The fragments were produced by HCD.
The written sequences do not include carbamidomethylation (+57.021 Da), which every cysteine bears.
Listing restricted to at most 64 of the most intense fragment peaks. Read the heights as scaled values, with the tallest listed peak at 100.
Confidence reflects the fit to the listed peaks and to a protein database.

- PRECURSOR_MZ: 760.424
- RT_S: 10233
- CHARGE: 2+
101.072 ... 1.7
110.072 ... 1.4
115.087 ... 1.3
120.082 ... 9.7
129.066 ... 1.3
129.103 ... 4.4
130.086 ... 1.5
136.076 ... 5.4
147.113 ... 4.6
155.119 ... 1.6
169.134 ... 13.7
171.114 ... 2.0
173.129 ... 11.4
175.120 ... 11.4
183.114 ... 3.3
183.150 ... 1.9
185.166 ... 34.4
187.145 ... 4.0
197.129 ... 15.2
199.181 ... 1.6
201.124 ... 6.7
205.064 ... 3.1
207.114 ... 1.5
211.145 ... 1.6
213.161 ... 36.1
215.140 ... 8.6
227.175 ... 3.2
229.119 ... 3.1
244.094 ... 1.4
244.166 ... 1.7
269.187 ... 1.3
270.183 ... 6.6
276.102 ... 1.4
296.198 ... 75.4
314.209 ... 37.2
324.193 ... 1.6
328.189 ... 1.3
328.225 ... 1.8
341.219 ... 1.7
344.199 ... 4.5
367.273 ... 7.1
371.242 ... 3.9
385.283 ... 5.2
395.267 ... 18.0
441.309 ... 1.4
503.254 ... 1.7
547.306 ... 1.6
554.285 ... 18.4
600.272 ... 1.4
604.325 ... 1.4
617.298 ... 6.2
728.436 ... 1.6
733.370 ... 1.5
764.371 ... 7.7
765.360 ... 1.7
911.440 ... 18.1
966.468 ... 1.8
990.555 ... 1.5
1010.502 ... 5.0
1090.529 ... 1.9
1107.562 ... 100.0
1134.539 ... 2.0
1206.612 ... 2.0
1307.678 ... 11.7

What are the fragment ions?
175.12: y1
503.25: y4
617.30: y5
764.37: y6
911.44: y7
1010.50: y8
1107.56: y9
554.29: y9 2+
1307.68: y11
213.16: b2
314.21: b3
600.27: y5-NH3
1090.53: y9-NH3
296.20: b3-H2O
395.27: b4-H2O
185.17: a2
169.13: VP-CO internal
173.13: TV-CO internal
183.11: TV-H2O internal
187.15: IT-CO internal
197.13: VP internal
201.12: TV internal
215.14: IT internal
344.20: PVF internal
733.37: PVFFNQ internal
101.07: imm. Q
120.08: imm. F

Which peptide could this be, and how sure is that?
VITVPVFFNQAER
Probability correct: 99%
Also possible: none found

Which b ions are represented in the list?
b2 and b3.